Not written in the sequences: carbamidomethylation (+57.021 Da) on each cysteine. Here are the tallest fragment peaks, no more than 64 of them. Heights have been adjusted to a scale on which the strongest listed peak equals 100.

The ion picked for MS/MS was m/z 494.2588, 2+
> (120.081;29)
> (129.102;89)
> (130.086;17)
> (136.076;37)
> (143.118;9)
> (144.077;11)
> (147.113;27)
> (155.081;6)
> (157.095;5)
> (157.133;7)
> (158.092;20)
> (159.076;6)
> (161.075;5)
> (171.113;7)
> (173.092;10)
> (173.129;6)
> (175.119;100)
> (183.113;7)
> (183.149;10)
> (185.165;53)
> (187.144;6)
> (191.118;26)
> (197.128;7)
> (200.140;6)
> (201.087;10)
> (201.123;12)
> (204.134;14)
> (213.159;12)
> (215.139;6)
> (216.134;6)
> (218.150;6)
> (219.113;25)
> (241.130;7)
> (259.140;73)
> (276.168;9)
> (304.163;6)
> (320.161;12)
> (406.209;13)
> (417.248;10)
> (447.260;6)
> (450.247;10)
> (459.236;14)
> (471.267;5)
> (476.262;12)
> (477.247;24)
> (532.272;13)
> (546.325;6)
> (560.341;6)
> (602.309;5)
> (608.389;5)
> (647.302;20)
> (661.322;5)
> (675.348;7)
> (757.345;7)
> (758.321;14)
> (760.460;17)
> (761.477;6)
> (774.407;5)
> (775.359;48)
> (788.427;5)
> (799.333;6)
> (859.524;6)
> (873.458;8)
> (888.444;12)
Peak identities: {"y1": 175.12, "y2": 304.16, "y3": 417.25, "y4": 532.27, "y5": 647.30, "y6": 775.36, "y7": 888.44, "b2": 213.16, "y1-NH3": 158.09, "y6-H2O": 757.35, "a2": 185.17}
Putative peptide: VLQDDIER
ID confidence: secure
Formula: C41H70N12O16
Calculated mass: 986.5033 Da
Precursor mass error: -0.2 ppm
Matched intensity: 30%
Bond coverage: 7 of 7
Protein match: Malic enzyme (LOC121108229, A0A8V0YCT5)
Protein positions: 93-100
Organism: Gallus gallus
Neutral mass: 986.503 Da

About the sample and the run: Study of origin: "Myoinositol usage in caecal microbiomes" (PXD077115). Source organism: Gallus gallus. Sample details: material: enrichment culture cell pellet from caecal digesta; treatment: 13C-labelled myo-inositol, 1 mM; dose: 1 mM; time: 8 hour incubation; medium: anaerobic minimal medium, 39 °C. Proteolysis was carried out with trypsin. Setup: Q Exactive HF, HCD.